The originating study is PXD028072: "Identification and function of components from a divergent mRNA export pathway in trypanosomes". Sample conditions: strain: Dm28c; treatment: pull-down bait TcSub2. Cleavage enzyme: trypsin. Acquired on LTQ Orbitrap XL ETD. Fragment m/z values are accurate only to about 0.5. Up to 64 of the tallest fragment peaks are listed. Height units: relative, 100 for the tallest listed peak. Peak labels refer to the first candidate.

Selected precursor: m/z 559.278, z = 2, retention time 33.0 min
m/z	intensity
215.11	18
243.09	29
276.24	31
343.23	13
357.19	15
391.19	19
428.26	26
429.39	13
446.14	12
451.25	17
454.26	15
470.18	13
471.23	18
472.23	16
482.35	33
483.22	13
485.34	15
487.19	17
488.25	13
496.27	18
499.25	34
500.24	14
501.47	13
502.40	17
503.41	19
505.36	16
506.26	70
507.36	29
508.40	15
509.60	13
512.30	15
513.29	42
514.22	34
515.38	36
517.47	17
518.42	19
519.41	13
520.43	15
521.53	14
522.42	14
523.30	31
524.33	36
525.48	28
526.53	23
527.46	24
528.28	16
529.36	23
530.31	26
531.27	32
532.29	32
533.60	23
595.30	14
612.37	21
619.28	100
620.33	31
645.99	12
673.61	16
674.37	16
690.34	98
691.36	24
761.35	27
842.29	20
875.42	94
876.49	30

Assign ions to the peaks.
276.24 y2 | 391.19 y3 | 506.26 y4 | 619.28 y5 | 690.34 y6 | 761.35 y7 | 875.42 y8 | 243.09 b2 | 357.19 b3 | 428.26 b4 | 499.25 b5 | 612.37 b6 | 595.30 b6-NH3 | 215.11 a2 | 500.24 b5 iso1 | 507.36 y4 iso1 | 620.33 y5 iso1 | 691.36 y6 iso1 | 876.49 y8 iso1

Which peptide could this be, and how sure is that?
1. LENAALDDTR, high, 99%

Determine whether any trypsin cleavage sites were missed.
There are none.

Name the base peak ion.
The signal at m/z 619.28 corresponds to y5, namely the last 5 residues (LDDTR), charge 1+.